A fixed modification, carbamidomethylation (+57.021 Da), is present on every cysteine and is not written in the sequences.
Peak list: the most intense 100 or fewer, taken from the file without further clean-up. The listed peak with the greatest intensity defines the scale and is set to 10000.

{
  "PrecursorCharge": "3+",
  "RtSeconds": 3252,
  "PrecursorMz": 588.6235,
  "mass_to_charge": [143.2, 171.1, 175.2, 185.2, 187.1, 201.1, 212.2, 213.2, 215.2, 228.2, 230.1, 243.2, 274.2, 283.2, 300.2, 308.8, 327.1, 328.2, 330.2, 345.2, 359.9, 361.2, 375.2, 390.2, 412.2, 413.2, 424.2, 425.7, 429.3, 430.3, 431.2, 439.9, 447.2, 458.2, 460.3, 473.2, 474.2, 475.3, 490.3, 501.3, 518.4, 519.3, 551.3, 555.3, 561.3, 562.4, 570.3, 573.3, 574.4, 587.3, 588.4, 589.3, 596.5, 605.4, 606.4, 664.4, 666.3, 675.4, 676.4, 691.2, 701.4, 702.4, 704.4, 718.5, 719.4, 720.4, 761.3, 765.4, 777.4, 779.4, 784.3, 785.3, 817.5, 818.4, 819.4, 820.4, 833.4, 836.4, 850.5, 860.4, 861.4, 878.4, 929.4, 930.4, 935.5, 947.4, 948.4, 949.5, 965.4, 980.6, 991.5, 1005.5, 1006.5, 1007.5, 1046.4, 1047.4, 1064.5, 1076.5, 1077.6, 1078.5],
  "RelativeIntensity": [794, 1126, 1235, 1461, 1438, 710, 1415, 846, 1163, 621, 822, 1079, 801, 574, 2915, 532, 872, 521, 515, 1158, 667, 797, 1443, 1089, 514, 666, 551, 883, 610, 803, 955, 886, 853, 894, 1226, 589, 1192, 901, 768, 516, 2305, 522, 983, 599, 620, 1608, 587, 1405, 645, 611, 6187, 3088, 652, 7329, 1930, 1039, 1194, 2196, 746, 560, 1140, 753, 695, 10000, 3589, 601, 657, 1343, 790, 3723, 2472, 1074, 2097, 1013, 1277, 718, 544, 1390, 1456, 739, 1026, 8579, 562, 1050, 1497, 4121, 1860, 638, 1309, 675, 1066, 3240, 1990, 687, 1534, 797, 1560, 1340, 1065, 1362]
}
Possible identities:
* GGDDLDPNYVLSSR[Deamidated]VR [probable, 90%]
Elemental formula: C74H118N22O28 | Observed mass: 1762.849 Da | Residues whose order the peaks leave open: G1-D3, P7-N8
Fragment assignments: {"175.2": "y1", "230.1": "b3", "274.2": "y2", "327.1": "b4-18", "345.2": "b4", "431.2": "y3", "458.2": "b5", "474.2": "b9^2+ or y12^3+", "501.3": "y4-17", "518.4": "y4", "519.3": "y4 M+1", "555.3": "b6-18", "573.3": "b6", "574.4": "b6 M+1", "596.5": "y10^2+", "605.4": "y5", "606.4": "y5 M+1", "701.4": "y6-17 or y12-18^2+", "718.5": "y6", "719.4": "y6 M+1", "784.3": "b8", "785.3": "b8 M+1", "817.5": "y7", "818.4": "y7 M+1", "929.4": "b9-18", "947.4": "b9", "948.4": "b9 M+1", "980.6": "y8", "1046.4": "b10", "1047.4": "b10 M+1"}

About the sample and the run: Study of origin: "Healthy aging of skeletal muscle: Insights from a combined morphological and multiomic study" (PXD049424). Derived from Homo sapiens. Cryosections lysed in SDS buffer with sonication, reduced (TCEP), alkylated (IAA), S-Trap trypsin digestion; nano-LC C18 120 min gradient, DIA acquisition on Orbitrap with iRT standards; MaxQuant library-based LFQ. Conditions of this sample: material: skeletal muscle biopsy; clinical group: healthy (no neuromuscular disorder); extract: whole tissue protein lysate, tryptic digest. Proteins were subjected to digestion with trypsin. Run on Orbitrap Fusion Lumos, fragmented with HCD. MS2 resolution: low (0.5 m/z tolerance).